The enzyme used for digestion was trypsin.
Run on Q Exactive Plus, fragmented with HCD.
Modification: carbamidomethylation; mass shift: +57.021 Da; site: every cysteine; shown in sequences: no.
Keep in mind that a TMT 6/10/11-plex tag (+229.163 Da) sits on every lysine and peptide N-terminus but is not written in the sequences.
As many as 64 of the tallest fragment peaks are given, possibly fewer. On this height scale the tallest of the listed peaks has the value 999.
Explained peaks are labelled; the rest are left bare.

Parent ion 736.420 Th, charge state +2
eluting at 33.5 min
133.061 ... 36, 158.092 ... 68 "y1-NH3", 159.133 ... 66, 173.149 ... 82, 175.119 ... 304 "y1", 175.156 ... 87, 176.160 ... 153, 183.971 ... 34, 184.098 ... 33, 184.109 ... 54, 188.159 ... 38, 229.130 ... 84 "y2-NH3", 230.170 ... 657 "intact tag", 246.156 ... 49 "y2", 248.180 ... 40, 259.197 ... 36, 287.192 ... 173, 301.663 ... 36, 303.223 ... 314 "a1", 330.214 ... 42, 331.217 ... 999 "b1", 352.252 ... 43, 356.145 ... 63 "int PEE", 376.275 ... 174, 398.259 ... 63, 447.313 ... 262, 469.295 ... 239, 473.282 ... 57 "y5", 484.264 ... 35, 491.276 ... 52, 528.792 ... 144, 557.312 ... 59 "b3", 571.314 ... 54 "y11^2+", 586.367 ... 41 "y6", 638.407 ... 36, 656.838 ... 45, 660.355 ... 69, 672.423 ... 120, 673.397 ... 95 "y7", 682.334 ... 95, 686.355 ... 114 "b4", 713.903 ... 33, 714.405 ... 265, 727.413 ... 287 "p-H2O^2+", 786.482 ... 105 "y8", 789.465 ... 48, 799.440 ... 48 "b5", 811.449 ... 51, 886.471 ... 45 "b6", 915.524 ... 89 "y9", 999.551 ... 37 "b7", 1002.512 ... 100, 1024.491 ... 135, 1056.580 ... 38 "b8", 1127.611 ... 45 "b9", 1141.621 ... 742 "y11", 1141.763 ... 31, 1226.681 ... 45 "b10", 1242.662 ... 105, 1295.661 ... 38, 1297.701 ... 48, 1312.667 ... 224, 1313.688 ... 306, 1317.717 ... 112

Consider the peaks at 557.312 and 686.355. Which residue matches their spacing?
For a gap of 129.043, the match is glutamate (E), with residue mass 129.043.

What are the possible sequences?
  TPEEISIGAVAR - 0.99

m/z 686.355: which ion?
m/z: 686.355 | Ion: b4 | Description: the first 4 residues (TPEE), charge 1+

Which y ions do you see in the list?
y1, y2, y5, y6, y7, y8, y9 and y11.

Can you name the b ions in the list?
b1, b3, b4, b5, b6, b7, b8, b9 and b10.

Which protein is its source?
Rrf2 family transcriptional regulator (DQK91_07405, A0A6P1ZJP3), residues 70 to 81.